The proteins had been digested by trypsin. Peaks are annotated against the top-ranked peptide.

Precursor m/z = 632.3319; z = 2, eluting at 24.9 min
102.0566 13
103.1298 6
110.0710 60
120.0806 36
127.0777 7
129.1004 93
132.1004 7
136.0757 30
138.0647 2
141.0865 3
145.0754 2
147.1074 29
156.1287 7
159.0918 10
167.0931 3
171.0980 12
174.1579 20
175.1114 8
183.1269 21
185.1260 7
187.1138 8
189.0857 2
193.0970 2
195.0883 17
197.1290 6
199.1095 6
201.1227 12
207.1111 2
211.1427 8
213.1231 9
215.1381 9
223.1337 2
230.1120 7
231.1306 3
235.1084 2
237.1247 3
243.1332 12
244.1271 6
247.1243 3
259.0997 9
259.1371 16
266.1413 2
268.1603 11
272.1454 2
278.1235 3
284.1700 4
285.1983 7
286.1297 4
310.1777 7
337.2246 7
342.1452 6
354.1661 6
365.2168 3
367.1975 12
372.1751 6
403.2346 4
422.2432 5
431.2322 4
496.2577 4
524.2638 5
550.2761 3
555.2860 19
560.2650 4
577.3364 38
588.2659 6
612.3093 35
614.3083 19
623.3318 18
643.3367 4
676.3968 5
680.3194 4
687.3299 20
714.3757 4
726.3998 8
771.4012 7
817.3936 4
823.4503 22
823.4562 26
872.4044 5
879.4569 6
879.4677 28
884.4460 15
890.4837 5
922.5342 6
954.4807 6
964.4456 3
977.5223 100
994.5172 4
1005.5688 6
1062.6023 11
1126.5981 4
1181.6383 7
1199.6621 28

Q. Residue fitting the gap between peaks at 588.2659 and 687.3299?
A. With a residue mass of 99.0684, valine (V) matches the gap of 99.0640.

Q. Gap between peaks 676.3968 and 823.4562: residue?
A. Taking the difference yields 147.0594, in agreement with phenylalanine (F), residue mass 147.0684.

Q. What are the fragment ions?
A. 310.1777 y2 +YK; 367.1975 y3 +G; 577.3364 y5 +PL; 676.3968 y6 +V; 823.4562 y7 +F; 922.5342 y8 +V; 1126.5981 y10 +GM(+15.99); 195.0883 b2 +HG; 588.2659 b5 +M(+15.99)VF; 687.3299 b6 +V; 954.4807 b9 +PLG; 1062.6023 y10-CH4SO; 555.2860 y10-NH3^2; 278.1235 b3-CH4SO; 524.2638 b5-CH4SO; 879.4569 b8-H2O; 890.4837 b9-CH4SO; 550.2761 b10-H2O^2; 167.0931 a2; 560.2650 a5; 623.3318 prec-H2O^2; 431.2322 internal PLGY; 110.0710 Imm-H; 120.0806 Imm-F; 136.0757 Imm-Y

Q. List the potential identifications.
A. HGM(+15.99)VFVPLGYK (confidence 99%)